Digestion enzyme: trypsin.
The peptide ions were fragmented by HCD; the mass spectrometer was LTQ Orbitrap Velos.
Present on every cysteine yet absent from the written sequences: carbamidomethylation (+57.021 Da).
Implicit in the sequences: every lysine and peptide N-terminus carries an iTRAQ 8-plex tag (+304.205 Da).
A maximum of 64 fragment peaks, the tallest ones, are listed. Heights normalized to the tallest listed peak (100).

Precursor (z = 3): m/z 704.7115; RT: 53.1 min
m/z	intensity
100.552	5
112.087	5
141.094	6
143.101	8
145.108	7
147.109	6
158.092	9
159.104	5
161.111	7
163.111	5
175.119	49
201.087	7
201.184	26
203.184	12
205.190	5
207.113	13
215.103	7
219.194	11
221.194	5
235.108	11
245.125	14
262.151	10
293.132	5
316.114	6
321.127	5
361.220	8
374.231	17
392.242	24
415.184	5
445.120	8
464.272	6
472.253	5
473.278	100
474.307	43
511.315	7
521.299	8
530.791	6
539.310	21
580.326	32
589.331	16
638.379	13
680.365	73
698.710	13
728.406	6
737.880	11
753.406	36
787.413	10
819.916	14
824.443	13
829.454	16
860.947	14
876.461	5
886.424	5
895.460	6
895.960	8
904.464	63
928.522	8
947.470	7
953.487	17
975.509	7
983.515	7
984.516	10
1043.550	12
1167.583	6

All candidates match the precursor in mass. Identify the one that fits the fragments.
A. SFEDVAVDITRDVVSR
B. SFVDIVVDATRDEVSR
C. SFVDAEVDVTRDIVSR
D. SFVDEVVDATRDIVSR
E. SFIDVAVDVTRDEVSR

C, which is SFVDAEVDVTRDIVSR. Matching b and y ions: 13 for A, 12 for B, 21 for C, 15 for D and 8 for E.

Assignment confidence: very strong, 99%
Fragment matches:
y1 175.119
y2 262.151
y3 361.220
y4 474.307
y5 589.331
y8(2+) 473.278
y9(2+) 530.791
y10(2+) 580.326
y12(2+) 680.365
y13(2+) 737.880
y14(2+) 787.413
y15(2+) 860.947
b1 392.242
b2 539.310
b3 638.379
b4 753.406
b5 824.443
b6 953.487
b8 1167.583
b12(2+) 819.916
b13(2+) 876.461
y1-NH3 158.092
y2-NH3 245.125
y6-NH3 728.406
y7-NH3 829.454
y8-NH3 928.522
y8-H2O(2+) 464.272
y9-NH3 1043.550
b2-H2O 521.299
a2 511.315
parent-H2O(3+) 698.710
AE internal 201.087
VD internal 215.103
DAE internal 316.114
VDAE internal 415.184
DVTR internal 472.253
R-NH3 immonium 112.087